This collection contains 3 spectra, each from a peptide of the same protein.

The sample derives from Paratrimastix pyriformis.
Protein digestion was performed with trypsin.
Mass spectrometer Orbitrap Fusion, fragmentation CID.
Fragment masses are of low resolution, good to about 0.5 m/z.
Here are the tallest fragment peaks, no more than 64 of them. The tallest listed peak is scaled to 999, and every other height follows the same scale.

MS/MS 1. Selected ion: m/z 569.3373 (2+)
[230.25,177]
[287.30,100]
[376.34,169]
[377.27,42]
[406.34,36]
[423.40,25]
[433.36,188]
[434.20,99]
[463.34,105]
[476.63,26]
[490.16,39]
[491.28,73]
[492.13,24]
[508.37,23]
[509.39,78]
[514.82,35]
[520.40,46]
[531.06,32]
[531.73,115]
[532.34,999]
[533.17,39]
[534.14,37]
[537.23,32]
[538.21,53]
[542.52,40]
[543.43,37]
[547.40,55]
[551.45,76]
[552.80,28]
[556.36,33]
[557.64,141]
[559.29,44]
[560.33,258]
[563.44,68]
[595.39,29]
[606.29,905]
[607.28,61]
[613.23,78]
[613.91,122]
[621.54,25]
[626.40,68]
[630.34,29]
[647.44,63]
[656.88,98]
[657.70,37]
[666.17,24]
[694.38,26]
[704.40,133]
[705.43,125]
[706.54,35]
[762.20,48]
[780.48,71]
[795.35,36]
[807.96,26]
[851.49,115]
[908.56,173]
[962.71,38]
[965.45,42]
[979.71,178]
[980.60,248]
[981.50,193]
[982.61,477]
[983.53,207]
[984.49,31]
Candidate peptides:
- [TMT6plex]-GFGDVGK[TMT6plex] (prob. 99%)
Ion assignments:
[230.25,177] <?>
[287.30,100] <b1>
[376.34,169] <y1>
[377.27,42] <y1 13C>
[406.34,36] <a2>
[423.40,25] <?>
[433.36,188] <y2>
[434.20,99] <?>
[463.34,105] <a3>
[476.63,26] <?>
[490.16,39] <?>
[491.28,73] <b3>
[492.13,24] <b3 13C>
[508.37,23] <?>
[509.39,78] <?>
[514.82,35] <?>
[520.40,46] <?>
[531.06,32] <?>
[531.73,115] <?>
[532.34,999] <y3>
[533.17,39] <y3 13C>
[534.14,37] <?>
[537.23,32] <?>
[538.21,53] <?>
[542.52,40] <?>
[543.43,37] <?>
[547.40,55] <?>
[551.45,76] <?>
[552.80,28] <?>
[556.36,33] <?>
[557.64,141] <?>
[559.29,44] <?>
[560.33,258] <prec-18^2>
[563.44,68] <?>
[595.39,29] <?>
[606.29,905] <b4>
[607.28,61] <b4 13C>
[613.23,78] <?>
[613.91,122] <?>
[621.54,25] <?>
[626.40,68] <?>
[630.34,29] <y4-17>
[647.44,63] <y4>
[656.88,98] <?>
[657.70,37] <?>
[666.17,24] <?>
[694.38,26] <?>
[704.40,133] <y5>
[705.43,125] <b5>
[706.54,35] <b5 13C>
[762.20,48] <?>
[780.48,71] <?>
[795.35,36] <?>
[807.96,26] <?>
[851.49,115] <y6>
[908.56,173] <?>
[962.71,38] <?>
[965.45,42] <?>
[979.71,178] <?>
[980.60,248] <?>
[981.50,193] <?>
[982.61,477] <?>
[983.53,207] <?>
[984.49,31] <?>

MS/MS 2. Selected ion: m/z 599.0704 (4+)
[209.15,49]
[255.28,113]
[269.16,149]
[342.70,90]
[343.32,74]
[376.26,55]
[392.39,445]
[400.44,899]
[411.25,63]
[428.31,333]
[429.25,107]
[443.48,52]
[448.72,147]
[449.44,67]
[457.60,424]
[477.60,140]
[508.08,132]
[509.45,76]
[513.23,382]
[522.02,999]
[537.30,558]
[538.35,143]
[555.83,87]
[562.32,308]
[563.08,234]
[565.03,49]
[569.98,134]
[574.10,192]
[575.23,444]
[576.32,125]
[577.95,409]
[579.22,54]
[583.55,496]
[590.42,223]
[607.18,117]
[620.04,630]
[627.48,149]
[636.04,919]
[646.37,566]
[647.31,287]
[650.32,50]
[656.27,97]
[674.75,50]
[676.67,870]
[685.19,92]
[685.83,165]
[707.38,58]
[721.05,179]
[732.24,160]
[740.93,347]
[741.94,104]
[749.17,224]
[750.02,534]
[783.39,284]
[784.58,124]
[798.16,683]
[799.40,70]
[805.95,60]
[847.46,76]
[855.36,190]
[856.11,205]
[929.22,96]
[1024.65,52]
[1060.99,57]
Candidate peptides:
- [TMT6plex]-IGHFDNEIDVAGLHAFPGVR (prob. 99%)
Ion assignments:
[209.15,49] <?>
[255.28,113] <?>
[269.16,149] <b3^2>
[342.70,90] <b4^2>
[343.32,74] <b1>
[376.26,55] <?>
[392.39,445] <y7^2>
[400.44,899] <?>
[411.25,63] <y4-17>
[428.31,333] <y4>
[429.25,107] <y4 13C>
[443.48,52] <?>
[448.72,147] <?>
[449.44,67] <?>
[457.60,424] <?>
[477.60,140] <?>
[508.08,132] <?>
[509.45,76] <a3>
[513.23,382] <y10^2>
[522.02,999] <b7^2>
[537.30,558] <b3>
[538.35,143] <b3 13C>
[555.83,87] <?>
[562.32,308] <y11^2>
[563.08,234] <?>
[565.03,49] <?>
[569.98,134] <?>
[574.10,192] <?>
[575.23,444] <y5>
[576.32,125] <y5 13C>
[577.95,409] <?>
[579.22,54] <?>
[583.55,496] <b14^3>
[590.42,223] <?>
[607.18,117] <b15^3>
[620.04,630] <y12^2>
[627.48,149] <?>
[636.04,919] <b9^2>
[646.37,566] <y6>
[647.31,287] <y6 13C>
[650.32,50] <?>
[656.27,97] <?>
[674.75,50] <?>
[676.67,870] <y13^2>
[685.19,92] <?>
[685.83,165] <b10^2>
[707.38,58] <?>
[721.05,179] <b11^2>
[732.24,160] <?>
[740.93,347] <y14^2>
[741.94,104] <?>
[749.17,224] <?>
[750.02,534] <?>
[783.39,284] <y7>
[784.58,124] <y7 13C>
[798.16,683] <y15^2>
[799.40,70] <?>
[805.95,60] <b13^2>
[847.46,76] <?>
[855.36,190] <y16^2>
[856.11,205] <?>
[929.22,96] <y17^2>
[1024.65,52] <y10>
[1060.99,57] <b18^2>

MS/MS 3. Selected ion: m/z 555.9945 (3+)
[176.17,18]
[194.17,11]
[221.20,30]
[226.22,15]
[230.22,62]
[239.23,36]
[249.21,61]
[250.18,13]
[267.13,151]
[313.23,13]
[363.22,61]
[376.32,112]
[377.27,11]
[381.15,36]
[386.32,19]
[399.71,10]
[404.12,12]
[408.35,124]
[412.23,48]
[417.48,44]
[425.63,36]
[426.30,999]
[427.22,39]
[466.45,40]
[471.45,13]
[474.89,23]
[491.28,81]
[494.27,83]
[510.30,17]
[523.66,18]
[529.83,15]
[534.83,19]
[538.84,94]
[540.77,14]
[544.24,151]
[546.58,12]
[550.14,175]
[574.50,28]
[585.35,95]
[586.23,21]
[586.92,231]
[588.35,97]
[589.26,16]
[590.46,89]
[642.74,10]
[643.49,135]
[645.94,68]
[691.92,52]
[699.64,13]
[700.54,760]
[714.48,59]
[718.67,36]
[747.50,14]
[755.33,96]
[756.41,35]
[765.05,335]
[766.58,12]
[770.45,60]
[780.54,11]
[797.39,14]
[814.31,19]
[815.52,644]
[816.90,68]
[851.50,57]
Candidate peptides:
- HENIK[TMT6plex]PQVDK[TMT6plex] (prob. 99%)
Ion assignments:
[176.17,18] <?>
[194.17,11] <?>
[221.20,30] <?>
[226.22,15] <?>
[230.22,62] <?>
[239.23,36] <a2>
[249.21,61] <b2-18>
[250.18,13] <?>
[267.13,151] <b2>
[313.23,13] <?>
[363.22,61] <b3-18>
[376.32,112] <y1>
[377.27,11] <y1 13C>
[381.15,36] <b3>
[386.32,19] <?>
[399.71,10] <?>
[404.12,12] <?>
[408.35,124] <y5^2>
[412.23,48] <?>
[417.48,44] <?>
[425.63,36] <?>
[426.30,999] <b5^2>
[427.22,39] <?>
[466.45,40] <?>
[471.45,13] <?>
[474.89,23] <b6^2>
[491.28,81] <y2>
[494.27,83] <b4>
[510.30,17] <?>
[523.66,18] <?>
[529.83,15] <?>
[534.83,19] <?>
[538.84,94] <b7^2>
[540.77,14] <?>
[544.24,151] <?>
[546.58,12] <?>
[550.14,175] <prec-18^3>
[574.50,28] <?>
[585.35,95] <?>
[586.23,21] <?>
[586.92,231] <y6^2>
[588.35,97] <b8^2>
[589.26,16] <?>
[590.46,89] <y3>
[642.74,10] <?>
[643.49,135] <y7^2>
[645.94,68] <b9^2>
[691.92,52] <?>
[699.64,13] <?>
[700.54,760] <y8^2>
[714.48,59] <?>
[718.67,36] <?>
[747.50,14] <?>
[755.33,96] <?>
[756.41,35] <?>
[765.05,335] <y9^2>
[766.58,12] <?>
[770.45,60] <?>
[780.54,11] <?>
[797.39,14] <?>
[814.31,19] <?>
[815.52,644] <y5>
[816.90,68] <?>
[851.50,57] <b5>

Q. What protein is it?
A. Adenosylhomocysteinase (PAPYR_7721, A0ABQ8UEP3).

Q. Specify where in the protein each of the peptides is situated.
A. GFGDVGK (254-260), IGHFDNEIDVAGLHAFPGVR (333-352), HENIKPQVDK (353-362).

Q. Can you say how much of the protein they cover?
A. Of 466 residues, they cover 37 (8%).